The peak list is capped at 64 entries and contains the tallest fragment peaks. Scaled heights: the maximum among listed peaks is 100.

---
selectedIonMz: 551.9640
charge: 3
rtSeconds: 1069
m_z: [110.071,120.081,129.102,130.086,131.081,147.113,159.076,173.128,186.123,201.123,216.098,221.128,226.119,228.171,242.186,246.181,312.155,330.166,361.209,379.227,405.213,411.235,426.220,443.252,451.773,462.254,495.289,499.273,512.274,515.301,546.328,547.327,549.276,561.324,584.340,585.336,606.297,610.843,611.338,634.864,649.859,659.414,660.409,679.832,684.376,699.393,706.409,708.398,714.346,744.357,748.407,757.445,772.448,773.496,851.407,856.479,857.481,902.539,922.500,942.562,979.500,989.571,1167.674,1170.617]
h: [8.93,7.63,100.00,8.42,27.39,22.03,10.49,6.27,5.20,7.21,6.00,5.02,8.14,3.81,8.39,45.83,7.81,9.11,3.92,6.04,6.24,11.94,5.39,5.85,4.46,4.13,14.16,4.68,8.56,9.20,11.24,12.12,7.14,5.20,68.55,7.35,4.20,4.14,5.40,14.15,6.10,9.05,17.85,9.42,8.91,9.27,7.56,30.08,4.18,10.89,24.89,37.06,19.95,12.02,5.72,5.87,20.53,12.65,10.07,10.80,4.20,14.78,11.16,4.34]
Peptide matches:
#1 SAGAFLKKHFYEQK (prob. 0.99)
Chemical formula: C78H116N20O20 | Calculated mass: 1652.8675 Da | Error: +1.6 ppm | Cleavages seen: 8 of 13 | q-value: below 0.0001 | From protein: Inositol-1-monophosphatase (Amuc_1242, B2URI2) | Position in protein: 16-29 | Order not shown by the fragments: S1-A2, L6-K7, F10-Q13
Ions assigned: imm H = 110.07, imm F = 120.08, y1-H2O = 129.10, y1-NH3 = 130.09, a2 = 131.08, y1 = 147.11, b2 = 159.08, b3 = 216.10, b9-NH3++ = 462.25, y12+++ = 499.27, y9++ = 610.84, y10++ = 684.38, y5 = 714.35, y12++ = 748.41, y6 = 851.41, y7 = 979.50
Probably co-isolated: LSELLGKDVK, 2+, precursor 551.33. Ions: b2 = 201.12, y2 = 246.18, b3 = 330.17, y3 = 361.21, b4 = 443.25, y5 = 546.33, y6 = 659.41, b8 = 856.48

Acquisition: Taxon: Akkermansia muciniphila ATCC BAA-835. Sample details: strain: MucT (ATCC BAA-835); material: cells; medium: basal medium; treatment: vehicle control; time: 12 h. Enzymatic digestion was performed using trypsin. These are HCD spectra acquired on Orbitrap Exploris 480.